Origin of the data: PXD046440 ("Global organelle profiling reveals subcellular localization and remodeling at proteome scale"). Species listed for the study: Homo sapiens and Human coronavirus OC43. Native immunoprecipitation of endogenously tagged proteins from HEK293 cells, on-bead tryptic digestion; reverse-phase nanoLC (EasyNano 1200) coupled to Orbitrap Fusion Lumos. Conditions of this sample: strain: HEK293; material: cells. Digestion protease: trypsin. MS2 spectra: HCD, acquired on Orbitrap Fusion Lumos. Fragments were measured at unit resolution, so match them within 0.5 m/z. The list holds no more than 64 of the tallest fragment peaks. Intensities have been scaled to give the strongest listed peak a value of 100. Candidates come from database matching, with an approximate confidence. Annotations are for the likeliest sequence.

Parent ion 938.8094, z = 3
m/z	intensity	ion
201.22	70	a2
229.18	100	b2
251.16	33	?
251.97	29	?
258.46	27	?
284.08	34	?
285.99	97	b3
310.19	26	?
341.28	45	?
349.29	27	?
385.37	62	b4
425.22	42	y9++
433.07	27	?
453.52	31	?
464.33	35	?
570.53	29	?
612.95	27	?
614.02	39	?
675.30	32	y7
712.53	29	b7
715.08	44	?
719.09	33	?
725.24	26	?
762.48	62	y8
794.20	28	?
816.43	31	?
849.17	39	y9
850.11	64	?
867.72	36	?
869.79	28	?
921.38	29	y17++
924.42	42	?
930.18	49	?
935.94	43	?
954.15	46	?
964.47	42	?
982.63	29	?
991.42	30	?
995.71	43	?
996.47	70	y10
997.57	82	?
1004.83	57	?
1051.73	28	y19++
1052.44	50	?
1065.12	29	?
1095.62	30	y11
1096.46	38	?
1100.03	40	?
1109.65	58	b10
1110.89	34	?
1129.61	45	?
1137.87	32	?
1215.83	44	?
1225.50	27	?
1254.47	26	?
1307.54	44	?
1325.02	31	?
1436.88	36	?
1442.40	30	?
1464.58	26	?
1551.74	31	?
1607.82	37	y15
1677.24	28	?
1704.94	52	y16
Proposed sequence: DLGVLDVIFHPTQPWVFSSGADGTVR via the M+1 peak - favoured; else DLGVLDVIFHPTQ(deam)PWVFSSGADGTVR - outside chance
Species: Homo sapiens